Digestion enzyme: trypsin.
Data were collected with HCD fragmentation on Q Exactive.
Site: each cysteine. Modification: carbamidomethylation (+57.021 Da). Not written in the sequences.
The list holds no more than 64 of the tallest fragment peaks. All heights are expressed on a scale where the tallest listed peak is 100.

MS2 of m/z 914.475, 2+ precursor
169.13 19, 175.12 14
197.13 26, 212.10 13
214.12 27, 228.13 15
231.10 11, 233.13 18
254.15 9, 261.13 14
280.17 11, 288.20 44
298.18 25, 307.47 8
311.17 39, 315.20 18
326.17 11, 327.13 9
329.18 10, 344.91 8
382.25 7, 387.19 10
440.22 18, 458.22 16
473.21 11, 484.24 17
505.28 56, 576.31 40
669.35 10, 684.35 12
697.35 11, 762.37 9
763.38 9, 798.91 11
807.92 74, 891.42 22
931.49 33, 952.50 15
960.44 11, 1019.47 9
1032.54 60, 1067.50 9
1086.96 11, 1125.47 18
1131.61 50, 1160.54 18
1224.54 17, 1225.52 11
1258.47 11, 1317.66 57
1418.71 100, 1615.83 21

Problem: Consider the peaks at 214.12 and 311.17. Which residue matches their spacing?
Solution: The distance between the peaks is 97.05, which fits the residue mass of proline (P), 97.05.

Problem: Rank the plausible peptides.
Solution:
* VNPVTGEVTGTQLEDIR, probability 0.99

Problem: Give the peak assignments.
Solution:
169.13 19 int PV-CO, 175.12 14 y1
197.13 26 int PV, 212.10 13 int NP
214.12 27 b2, 228.13 15 unknown
231.10 11 unknown, 233.13 18 unknown
254.15 9 unknown, 261.13 14 unknown
280.17 11 int PVT-H2O, 288.20 44 y2
298.18 25 int PVT, 307.47 8 unknown
311.17 39 b3, 315.20 18 unknown
326.17 11 unknown, 327.13 9 unknown
329.18 10 unknown, 344.91 8 unknown
382.25 7 unknown, 387.19 10 int VTGE
440.22 18 unknown, 458.22 16 unknown
473.21 11 unknown, 484.24 17 int PVTGE
505.28 56 unknown, 576.31 40 unknown
669.35 10 unknown, 684.35 12 unknown
697.35 11 b7, 762.37 9 unknown
763.38 9 unknown, 798.91 11 y15-H2O 2+
807.92 74 y15 2+, 891.42 22 unknown
931.49 33 y8, 952.50 15 unknown
960.44 11 unknown, 1019.47 9 unknown
1032.54 60 y9, 1067.50 9 unknown
1086.96 11 unknown, 1125.47 18 unknown
1131.61 50 y10, 1160.54 18 unknown
1224.54 17 unknown, 1225.52 11 unknown
1258.47 11 unknown, 1317.66 57 y12
1418.71 100 y13, 1615.83 21 unknown

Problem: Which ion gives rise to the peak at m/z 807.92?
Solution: Peak at m/z 807.92, assigned y15 2+: the last 15 residues (PVTGEVTGTQLEDIR), charge 2+.